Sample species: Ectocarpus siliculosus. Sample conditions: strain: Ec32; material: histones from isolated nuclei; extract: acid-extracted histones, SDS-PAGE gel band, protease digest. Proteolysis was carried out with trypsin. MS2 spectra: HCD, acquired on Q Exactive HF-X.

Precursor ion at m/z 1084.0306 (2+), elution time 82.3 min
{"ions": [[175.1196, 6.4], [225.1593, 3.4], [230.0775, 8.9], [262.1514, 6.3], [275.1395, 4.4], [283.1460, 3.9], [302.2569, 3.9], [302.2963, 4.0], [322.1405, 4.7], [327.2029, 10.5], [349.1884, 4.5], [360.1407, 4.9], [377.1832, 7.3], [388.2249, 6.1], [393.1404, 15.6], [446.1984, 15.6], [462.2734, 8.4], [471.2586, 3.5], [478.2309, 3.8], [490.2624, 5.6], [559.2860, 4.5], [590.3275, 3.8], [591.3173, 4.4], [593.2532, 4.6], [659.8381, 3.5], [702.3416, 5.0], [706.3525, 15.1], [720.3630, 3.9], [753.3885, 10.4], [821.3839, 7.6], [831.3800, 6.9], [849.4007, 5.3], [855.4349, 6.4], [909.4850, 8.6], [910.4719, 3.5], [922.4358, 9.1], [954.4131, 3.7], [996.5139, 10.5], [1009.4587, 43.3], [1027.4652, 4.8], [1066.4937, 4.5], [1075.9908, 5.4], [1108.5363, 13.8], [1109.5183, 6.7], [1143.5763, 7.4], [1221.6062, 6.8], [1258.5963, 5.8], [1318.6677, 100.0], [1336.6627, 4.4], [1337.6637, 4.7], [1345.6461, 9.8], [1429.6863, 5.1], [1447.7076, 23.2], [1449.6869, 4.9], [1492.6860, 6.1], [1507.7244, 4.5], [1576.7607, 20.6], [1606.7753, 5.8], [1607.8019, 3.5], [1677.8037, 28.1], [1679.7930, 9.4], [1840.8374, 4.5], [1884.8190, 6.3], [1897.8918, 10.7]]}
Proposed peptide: GVIGYTEEPLVSTDFIS[Dehydrated]DSR
Certainty: leaning
Competing matches: GVIGYTEEPLVSTDFISD[Dehydrated]SR, doubtful
The doubt is over which residue is modified.
Protein match: Glyceraldehyde-3-phosphate dehydrogenase (GAP, D7FSU9)
Taxon: Ectocarpus siliculosus
Precursor neutral mass: 2166.047 Da
Peak assignments, assuming the first:
1318.6677  y12
1009.4587  y9
1677.8037  y15
1447.7076  y13
1576.7607  y14
446.1984  y4
706.3525  y6
1108.5363  y10
1897.8918  y17
327.2029  b4
922.4358  y8
462.2734  a5
821.3839  y7
377.1832  y3
831.3800  b8-H2O
1221.6062  y11
175.1196  y1
262.1514  y2
490.2624  b5
849.4007  b8
1429.6863  y13-H2O
702.3416  b7-H2O
360.1407  int TEE
322.1405  int GYT
1840.8374  y16
559.2860  y5
591.3173  b6
720.3630  b7
659.8381  y12++